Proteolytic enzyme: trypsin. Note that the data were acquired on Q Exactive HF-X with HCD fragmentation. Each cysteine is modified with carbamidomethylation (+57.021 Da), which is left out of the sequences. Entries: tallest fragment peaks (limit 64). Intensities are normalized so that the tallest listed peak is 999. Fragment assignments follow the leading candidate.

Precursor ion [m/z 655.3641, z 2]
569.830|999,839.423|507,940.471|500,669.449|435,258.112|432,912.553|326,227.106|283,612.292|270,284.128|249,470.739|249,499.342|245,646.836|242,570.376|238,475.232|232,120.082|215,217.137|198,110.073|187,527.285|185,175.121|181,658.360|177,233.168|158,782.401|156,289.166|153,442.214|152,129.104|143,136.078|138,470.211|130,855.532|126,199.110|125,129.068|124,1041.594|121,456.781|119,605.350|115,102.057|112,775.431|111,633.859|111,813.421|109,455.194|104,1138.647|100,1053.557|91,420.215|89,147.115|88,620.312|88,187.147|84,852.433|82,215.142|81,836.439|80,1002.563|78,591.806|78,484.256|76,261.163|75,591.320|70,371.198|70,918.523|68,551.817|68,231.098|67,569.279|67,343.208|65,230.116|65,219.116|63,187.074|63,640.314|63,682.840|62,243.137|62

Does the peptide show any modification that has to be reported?
Yep: carbamylation on the N-terminus.

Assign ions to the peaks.
- 175.121: y(1)+
- 499.342: y(4)+
- 570.376: y(5)+
- 669.449: y(6)+
- 855.532: y(7)+
- 912.553: y(8)+
- 456.781: y(8)++
- 1041.594: y(9)+
- 1138.647: y(10)+
- 569.830: y(10)++
- 605.350: y(11)++
- 455.194: b(5)+
- 284.128: internal PEG
- 470.211: internal PEGW
- 569.279: internal PEGWV
- 640.314: internal PEGWVA
- 102.057: Imm-E

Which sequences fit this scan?
1. [Carbamyl]-GAPEGWVAPVKR - probable, 85%

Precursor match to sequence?
By calculation the m/z is 655.3542, which means an error of +15.1 ppm.

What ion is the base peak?
For m/z 569.830, the assignment is y(10)++: the last 10 residues (PEGWVAPVKR), charge 2+.